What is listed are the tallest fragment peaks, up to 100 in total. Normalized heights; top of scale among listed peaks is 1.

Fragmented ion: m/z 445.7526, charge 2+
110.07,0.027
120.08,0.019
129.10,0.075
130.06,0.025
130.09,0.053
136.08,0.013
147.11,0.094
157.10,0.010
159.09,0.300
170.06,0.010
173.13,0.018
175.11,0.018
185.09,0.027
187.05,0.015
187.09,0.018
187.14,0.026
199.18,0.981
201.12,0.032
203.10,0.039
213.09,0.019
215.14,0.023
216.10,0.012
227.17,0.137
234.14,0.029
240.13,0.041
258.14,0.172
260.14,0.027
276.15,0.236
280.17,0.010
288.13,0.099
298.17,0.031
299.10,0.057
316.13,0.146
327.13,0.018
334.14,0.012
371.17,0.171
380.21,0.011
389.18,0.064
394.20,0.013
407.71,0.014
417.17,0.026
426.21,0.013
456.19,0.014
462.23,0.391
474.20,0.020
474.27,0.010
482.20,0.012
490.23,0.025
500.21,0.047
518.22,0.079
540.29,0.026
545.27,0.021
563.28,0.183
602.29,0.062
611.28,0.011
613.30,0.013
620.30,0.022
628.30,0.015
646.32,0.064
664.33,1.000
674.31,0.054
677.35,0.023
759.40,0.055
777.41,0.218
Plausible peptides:
  LITTWEK	99%
Modified residues: none
Molecular formula: C42H67N9O12
Bonds covered: 6 of 6
Neutral mass: 889.491 Da
Order not shown by the fragments: none
Interpreted peaks:
147.11,y1
276.15,y2
462.23,y3
563.28,y4
664.33,y5
777.41,y6
227.17,b2
129.10,y1-H2O
130.09,y1-NH3
258.14,y2-H2O
545.27,y4-H2O
646.32,y5-H2O
759.40,y6-H2O
380.21,y6-H2O(2+)
199.18,a2
175.11,internal TT-CO
185.09,internal TT-H2O
187.14,internal IT-CO
203.10,internal TT
215.14,internal IT
260.14,internal TW-CO
288.13,internal TW
316.13,internal WE
371.17,internal TTW-H2O
389.18,internal TTW
518.22,internal TTWE
159.09,immonium W

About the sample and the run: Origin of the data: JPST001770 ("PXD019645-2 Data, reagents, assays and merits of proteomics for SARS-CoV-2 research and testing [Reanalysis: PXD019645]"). Proteins were cut into peptides with trypsin. For these measurements the instrument was Orbitrap Fusion Lumos.